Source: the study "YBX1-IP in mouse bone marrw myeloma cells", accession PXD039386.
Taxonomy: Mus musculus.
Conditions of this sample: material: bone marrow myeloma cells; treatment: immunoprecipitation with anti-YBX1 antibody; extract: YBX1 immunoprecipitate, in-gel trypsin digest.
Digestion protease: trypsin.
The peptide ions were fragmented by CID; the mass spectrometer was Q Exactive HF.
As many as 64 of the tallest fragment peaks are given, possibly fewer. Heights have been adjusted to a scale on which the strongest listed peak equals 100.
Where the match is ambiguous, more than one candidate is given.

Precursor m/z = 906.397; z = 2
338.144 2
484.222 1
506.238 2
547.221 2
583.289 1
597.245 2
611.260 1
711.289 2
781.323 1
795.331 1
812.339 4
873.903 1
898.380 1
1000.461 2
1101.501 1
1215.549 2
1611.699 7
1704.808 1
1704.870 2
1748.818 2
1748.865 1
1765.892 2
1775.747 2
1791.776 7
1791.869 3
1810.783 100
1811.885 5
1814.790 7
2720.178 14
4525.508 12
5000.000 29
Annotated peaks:
* 338.14 = b(3)+
* 484.22 = y(3)+
* 597.25 = b(5)+
* 711.29 = b(6)+
* 812.34 = b(7)+
* 1000.46 = y(8)+
* 1101.50 = y(9)+
* 1215.55 = y(10)+
* 1611.70 = y(13)+
Proposed peptide: AEHC(cam)VNTPGSFQC(pam)YK - 40%
Precursor neutral mass: 1810.779 Da